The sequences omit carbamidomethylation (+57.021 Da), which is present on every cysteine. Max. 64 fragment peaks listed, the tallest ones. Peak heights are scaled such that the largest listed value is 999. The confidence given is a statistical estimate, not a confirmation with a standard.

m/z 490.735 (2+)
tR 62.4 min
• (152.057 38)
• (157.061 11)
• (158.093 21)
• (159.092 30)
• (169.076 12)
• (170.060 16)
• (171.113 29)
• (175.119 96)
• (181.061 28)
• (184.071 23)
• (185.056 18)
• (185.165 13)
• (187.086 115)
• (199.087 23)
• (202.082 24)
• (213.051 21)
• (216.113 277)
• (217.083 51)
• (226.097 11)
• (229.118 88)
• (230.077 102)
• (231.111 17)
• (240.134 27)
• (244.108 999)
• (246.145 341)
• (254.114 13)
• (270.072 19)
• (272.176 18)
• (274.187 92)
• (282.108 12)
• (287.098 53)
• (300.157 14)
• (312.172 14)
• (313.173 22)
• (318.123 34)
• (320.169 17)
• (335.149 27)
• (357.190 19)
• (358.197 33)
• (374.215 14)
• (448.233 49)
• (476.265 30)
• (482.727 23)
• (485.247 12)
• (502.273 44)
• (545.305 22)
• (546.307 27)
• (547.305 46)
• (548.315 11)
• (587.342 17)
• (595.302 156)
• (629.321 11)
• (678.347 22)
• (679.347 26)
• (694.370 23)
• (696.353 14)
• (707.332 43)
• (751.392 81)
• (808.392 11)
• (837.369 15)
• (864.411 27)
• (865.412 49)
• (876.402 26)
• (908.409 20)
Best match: NDGVFLCR (0.99)
Chemical formula: C41H65N13O13S; Matched intensity: 19%; Bond coverage: 6 of 7; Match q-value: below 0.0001; Protein's organism: Ruegeria pomeroyi; Precursor neutral mass: 979.455 Da
Peak annotations:
175.119 → y1 +R
335.149 → y2 +C
448.233 → y3 +L
595.302 → y4 +F
694.370 → y5 +V
751.392 → y6 +G
230.077 → b2 +ND
287.098 → b3 +G
158.093 → y1-NH3
318.123 → y2-NH3
213.051 → b2-NH3
270.072 → b3-NH3
202.082 → a2

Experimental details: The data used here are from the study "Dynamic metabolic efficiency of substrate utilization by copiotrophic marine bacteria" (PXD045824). Organisms in this study: Alteromonas macleodii and Ruegeria pomeroyi DSS-3. Sample conditions: strain: DSS-3; material: cells; medium: glucose + acetate. Cleaved with trypsin. These spectra were measured on Orbitrap Fusion.